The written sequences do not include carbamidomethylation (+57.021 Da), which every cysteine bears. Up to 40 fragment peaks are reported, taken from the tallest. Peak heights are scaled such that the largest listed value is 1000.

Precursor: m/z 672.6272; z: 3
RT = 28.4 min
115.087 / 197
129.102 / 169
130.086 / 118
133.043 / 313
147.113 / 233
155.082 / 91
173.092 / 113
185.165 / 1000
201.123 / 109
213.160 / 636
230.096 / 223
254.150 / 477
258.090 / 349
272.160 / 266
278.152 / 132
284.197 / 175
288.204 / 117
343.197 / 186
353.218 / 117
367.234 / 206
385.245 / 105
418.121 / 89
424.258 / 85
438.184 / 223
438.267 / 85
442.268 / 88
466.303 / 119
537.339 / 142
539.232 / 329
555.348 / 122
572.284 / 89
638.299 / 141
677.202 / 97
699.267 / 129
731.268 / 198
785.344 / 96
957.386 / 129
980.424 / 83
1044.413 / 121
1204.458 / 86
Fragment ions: 129.102 (y1-H2O), 130.086 (y1-NH3), 133.043 (Imm-C(cam)), 147.113 (y1), 155.082 (int(AT-H2O)), 173.092 (int(AT)), 185.165 (a2), 201.123 (int(TV)), 213.160 (b2), 230.096 (int(PC-CO)), 254.150 (int(VAT-H2O)), 258.090 (int(PC)), 272.160 (int(VAT)), 278.152 (y2), 284.197 (b3), 343.197 (int(ATVA)), 367.234 (b4-H2O), 385.245 (b4), 418.121 (int(PCC)), 438.184 (y3), 466.303 (b5-H2O), 537.339 (b6-H2O), 539.232 (y4), 555.348 (b6), 638.299 (y5), 677.202 (int(PCCSGD)), 699.267 (y12-CH4SO 2+), 731.268 (y12 2+), 785.344 (y6), 957.386 (y8), 980.424 (y9-CH4SO), 1044.413 (y9), 1204.458 (y10)
Possible peptides:
#1 IVATVAPCCSGDM[Oxidation]VTCMK (prob. 0.99)
PTMs: oxidation on M13; Chemical formula: C80H138N22O28S5; Calculated monoisotopic mass: 2014.8654 Da; Precursor error: -2.8 ppm; Bonds covered: 13 of 17; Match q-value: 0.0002; Order taken from the database: I1-V2, V5-A6, P7-C8, G11-D12

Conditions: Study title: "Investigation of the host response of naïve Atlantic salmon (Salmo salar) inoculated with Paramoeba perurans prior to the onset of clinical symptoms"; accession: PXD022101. Derived from Salmo salar. The sample: material: blood serum. Digested with trypsin. For these measurements the instrument was Q Exactive and fragmentation was done by HCD.